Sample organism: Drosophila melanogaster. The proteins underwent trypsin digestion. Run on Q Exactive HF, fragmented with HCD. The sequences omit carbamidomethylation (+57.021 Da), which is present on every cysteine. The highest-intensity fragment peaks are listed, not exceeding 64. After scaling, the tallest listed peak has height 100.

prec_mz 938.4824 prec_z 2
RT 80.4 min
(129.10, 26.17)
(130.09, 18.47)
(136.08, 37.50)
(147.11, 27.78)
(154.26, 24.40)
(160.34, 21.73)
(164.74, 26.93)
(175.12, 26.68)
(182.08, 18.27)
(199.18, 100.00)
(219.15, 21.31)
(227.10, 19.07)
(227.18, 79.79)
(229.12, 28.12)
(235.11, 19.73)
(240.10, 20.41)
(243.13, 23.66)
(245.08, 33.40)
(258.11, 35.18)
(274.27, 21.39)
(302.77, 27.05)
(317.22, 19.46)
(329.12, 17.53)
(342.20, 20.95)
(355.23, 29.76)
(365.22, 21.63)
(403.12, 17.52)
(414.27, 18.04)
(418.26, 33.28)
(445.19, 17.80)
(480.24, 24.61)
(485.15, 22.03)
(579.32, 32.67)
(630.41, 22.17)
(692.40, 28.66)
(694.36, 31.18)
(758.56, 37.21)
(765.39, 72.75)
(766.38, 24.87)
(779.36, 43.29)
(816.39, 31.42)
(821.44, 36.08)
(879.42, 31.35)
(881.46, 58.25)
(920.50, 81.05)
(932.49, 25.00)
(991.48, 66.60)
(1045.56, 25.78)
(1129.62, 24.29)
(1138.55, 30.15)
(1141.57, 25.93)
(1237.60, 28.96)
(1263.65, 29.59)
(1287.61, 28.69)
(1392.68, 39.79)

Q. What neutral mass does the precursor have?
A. M = (m/z − 1.00728) × 2 = 1874.950 Da.

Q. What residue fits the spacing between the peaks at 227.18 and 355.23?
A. gap=128.05; residue=glutamine (Q); residue mass=128.06

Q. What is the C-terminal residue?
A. Lysine, i.e. K.

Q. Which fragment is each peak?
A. y_1-18 = 129.10, y_1-17 = 130.09, y_1 = 147.11, a_2 = 199.18, b_2 = 227.18, int(VEI) = 342.20, b_3 = 355.23, y_3 = 365.22, y_4 = 480.24, y_5 = 579.32, y_6 = 692.40, y_14-18^2 = 816.39, y_7 = 821.44, y_8 = 920.50, y_11 = 1263.65, y_12 = 1392.68

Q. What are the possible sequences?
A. ILQEEDEVVEIVDAFK (99%)

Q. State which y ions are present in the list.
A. y1, y3, y4, y5, y6, y7, y8, y11 and y12.

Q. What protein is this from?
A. Zinc finger protein indra (indra, Q8IRH5), residues 527 to 542.

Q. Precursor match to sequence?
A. From the calculated m/z, 938.4829, an error of -0.6 ppm follows.